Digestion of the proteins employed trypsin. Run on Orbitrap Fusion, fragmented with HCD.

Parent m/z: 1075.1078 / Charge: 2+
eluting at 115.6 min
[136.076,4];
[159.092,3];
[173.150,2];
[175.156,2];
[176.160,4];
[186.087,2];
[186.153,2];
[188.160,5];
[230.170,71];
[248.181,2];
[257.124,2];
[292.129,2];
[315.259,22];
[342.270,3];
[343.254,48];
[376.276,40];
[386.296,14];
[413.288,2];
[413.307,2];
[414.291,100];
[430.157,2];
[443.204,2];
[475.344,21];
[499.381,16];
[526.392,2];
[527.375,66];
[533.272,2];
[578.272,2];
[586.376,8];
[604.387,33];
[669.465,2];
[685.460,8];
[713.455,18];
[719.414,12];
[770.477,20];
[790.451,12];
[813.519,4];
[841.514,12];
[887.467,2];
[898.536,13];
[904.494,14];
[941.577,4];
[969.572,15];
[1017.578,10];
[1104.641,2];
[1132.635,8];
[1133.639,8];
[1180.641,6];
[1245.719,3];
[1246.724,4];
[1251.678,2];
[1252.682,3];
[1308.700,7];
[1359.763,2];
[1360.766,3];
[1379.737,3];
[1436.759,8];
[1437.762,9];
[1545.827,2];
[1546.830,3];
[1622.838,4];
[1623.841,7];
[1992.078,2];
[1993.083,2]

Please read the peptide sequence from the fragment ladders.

The precursor ion at m/z 1075.1078 carries charge 2+, so its neutral mass is 2148.201 Da.

y ions: C-terminus first, starting mass water plus a proton (19.018):
y1 376.276: +357.258 = K(+229.16)
y2 475.344: +99.068 = V
y3 604.387: +129.043 = E
y4 719.414: +115.027 = D
y5 790.451: +71.037 = A
y6 904.494: +114.043 = N
y7 1017.578: +113.084 = L/I
y8 1180.641: +163.063 = Y
y9 1251.678: +71.037 = A
y10 1308.700: +57.022 = G
y11 1379.737: +71.037 = A
y12 1436.759: +57.022 = G
y13 1622.838: +186.079 = W
Subtract the last y ion from the whole peptide (MH+): 526.37 = unidentified residues

b ions: N-terminus first, starting mass one proton (1.007):
b1 343.254: +342.247 = L/I with the terminal +229.16
b2 414.291: +71.037 = A
b3 527.375: +113.084 = L/I
b4 713.455: +186.080 = W
b5 770.477: +57.022 = G
b6 841.514: +71.037 = A
b7 898.536: +57.022 = G
b8 969.572: +71.036 = A
b9 1132.635: +163.063 = Y
b10 1245.719: +113.084 = L/I
b11 1359.763: +114.044 = N
b ion 1545.827: +186.064 = a gap (could be W, or A + D, or E + G, in either order)
Delta mass, final b ion to full peptide (MH+ minus water): 585.37 = unidentified residues

It matches (tmt)-LAIWGAGAYLNADEVK(tmt), which is 2148.198 Da by calculation. The masses do not tell L from I, so that choice is not read from the ladders.

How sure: 0.99
Fragment ions: [(136.076, "imm Y"), (159.092, "imm W"), (186.087, "int(NA)"), (230.170, "tag ion"), (257.124, "int(GAGA)"), (292.129, "int(GAY)"), (315.259, "a1"), (343.254, "b1"), (376.276, "y1"), (386.296, "a2"), (414.291, "b2"), (430.157, "int(NADE)"), (475.344, "y2"), (499.381, "a3"), (527.375, "b3"), (586.376, "y3-H2O"), (604.387, "y3"), (685.460, "a4"), (713.455, "b4"), (719.414, "y4"), (770.477, "b5"), (790.451, "y5"), (813.519, "a6"), (841.514, "b6"), (887.467, "y6-NH3"), (898.536, "b7"), (904.494, "y6"), (941.577, "a8"), (969.572, "b8"), (1017.578, "y7"), (1104.641, "a9"), (1132.635, "b9"), (1133.639, "b9 M+1"), (1180.641, "y8"), (1245.719, "b10"), (1246.724, "b10 M+1"), (1251.678, "y9"), (1252.682, "y9 M+1"), (1308.700, "y10"), (1359.763, "b11"), (1360.766, "b11 M+1"), (1379.737, "y11"), (1436.759, "y12"), (1437.762, "y12 M+1"), (1545.827, "b13"), (1546.830, "b13 M+1"), (1622.838, "y13"), (1623.841, "y13 M+1")]